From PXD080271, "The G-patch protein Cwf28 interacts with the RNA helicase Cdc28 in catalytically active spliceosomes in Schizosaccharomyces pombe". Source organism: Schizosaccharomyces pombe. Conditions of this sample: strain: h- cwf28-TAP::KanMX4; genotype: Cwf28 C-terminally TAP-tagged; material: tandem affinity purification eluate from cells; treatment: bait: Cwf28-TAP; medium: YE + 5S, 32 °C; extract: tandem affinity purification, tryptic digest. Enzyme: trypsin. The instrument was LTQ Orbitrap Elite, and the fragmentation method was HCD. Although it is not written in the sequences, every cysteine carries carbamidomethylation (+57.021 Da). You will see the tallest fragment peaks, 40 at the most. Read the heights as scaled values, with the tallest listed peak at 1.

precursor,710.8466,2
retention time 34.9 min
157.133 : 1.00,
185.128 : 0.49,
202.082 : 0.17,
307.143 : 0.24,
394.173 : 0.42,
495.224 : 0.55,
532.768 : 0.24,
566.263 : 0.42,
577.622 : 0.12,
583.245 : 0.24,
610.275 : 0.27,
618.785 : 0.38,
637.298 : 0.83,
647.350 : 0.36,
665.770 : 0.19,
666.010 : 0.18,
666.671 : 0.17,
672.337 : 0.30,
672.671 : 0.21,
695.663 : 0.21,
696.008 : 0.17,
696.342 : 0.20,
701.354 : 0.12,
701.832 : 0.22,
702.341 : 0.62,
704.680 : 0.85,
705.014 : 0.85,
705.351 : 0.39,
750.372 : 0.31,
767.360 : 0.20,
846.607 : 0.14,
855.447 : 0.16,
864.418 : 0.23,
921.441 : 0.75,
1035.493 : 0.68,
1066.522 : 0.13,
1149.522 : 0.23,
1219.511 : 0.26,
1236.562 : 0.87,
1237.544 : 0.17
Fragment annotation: 307.143 [y_2], 394.173 [y_3], 495.224 [y_4], 566.263 [y_5], 637.298 [y_6], 750.372 [y_7], 864.418 [y_8], 921.441 [y_9], 1035.493 [y_10], 1149.522 [y_11], 1236.562 [y_12], 618.785 [y_12(2+)], 185.128 [b_2], 855.447 [b_9], 610.275 [y_12-17(2+)], 767.360 [b_8-17], 157.133 [a_2], 701.832 [prec-18(2+)], 702.341 [prec-17(2+)], 202.082 [internal-SN]
Top hit: AISNNGNIAATSCK [0.99]
Mods: only the fixed ones; Monoisotopic mass: 1419.6776 Da; Precursor error: +0.7 ppm; Matched intensity: 62%; Bonds covered: 11 of 13; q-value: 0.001; Source protein: Elongator complex protein 2 (elp2, O94533); Termini: one end was not made by the enzyme; Order taken from the database: A1-I2, C13-K14